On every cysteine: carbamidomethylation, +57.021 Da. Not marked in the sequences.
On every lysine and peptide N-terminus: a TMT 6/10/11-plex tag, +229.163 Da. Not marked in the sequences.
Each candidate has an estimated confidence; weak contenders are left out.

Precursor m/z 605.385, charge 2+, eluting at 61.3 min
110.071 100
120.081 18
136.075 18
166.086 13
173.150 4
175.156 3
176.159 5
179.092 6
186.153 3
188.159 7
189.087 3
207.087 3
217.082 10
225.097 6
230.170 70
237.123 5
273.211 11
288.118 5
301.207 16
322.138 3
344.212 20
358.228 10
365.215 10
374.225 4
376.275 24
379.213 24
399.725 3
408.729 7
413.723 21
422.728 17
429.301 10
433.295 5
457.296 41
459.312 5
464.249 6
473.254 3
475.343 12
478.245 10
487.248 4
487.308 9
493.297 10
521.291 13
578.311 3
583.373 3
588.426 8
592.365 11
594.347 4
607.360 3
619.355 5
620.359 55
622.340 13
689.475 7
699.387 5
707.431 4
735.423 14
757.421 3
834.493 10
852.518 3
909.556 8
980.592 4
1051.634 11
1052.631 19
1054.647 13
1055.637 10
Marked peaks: 136.075 -> imm(Y), 230.170 -> intact tag, 273.211 -> a1, 301.207 -> b1, 322.138 -> int. GYT, 358.228 -> b2, 376.275 -> y1, 475.343 -> y2, 493.297 -> a3, 521.291 -> b3, 588.426 -> y3, 594.347 -> a4, 622.340 -> b4, 689.475 -> y4, 707.431 -> a5, 735.423 -> b5, 834.493 -> b6, 909.556 -> y6
Peptide: AGYTLVK (99%)
Modifications: only the fixed ones
Monoisotopic mass: 1208.7535 Da
Explained intensity: 32%
Bond coverage: 6 of 6
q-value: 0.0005
Protein's organism: Bos taurus
Order not fixed by the main ion series: none

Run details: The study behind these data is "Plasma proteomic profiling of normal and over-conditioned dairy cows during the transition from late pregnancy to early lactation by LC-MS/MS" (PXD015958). Species: Bos taurus. Digestion of the proteins employed trypsin. Source instrument: Q Exactive Plus.